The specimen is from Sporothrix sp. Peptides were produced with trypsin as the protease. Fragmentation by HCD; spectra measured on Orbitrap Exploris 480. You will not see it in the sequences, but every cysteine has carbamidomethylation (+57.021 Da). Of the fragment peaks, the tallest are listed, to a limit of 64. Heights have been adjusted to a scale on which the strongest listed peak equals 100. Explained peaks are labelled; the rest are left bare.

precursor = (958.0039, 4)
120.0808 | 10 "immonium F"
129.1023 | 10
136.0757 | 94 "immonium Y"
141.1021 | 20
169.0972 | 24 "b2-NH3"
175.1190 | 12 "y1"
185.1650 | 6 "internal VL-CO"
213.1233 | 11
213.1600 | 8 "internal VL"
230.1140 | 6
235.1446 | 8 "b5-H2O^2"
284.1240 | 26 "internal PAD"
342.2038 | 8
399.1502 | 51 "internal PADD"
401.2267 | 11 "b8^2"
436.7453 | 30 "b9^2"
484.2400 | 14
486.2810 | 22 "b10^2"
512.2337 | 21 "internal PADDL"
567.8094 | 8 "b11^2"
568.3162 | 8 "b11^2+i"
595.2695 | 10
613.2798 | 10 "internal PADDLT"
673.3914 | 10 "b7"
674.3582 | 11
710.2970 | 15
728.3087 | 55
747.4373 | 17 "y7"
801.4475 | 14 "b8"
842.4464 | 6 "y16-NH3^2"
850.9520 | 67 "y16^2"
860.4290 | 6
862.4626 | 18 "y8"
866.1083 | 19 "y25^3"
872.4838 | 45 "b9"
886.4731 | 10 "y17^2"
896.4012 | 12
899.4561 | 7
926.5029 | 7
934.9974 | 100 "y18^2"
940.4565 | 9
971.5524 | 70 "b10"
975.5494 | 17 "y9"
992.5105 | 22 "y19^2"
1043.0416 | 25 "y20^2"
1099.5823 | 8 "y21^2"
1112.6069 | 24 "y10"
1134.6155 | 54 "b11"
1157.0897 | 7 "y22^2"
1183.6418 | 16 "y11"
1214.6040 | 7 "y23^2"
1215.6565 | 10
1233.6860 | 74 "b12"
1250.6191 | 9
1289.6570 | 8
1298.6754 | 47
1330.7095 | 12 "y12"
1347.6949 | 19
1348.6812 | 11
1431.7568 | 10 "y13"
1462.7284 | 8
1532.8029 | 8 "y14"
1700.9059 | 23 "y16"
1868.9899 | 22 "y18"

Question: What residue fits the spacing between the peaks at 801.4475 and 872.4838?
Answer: The two peaks differ by 71.0363; this matches alanine (A), residue mass 71.0371.

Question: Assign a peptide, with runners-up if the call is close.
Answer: KGSITSVQAVYVPADDLTDPAPATTFAHLDATTVLSR [good]

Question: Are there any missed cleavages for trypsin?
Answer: 1 left uncut: after K1.

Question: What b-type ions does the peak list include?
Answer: b7, b8, b9, b10, b11 and b12.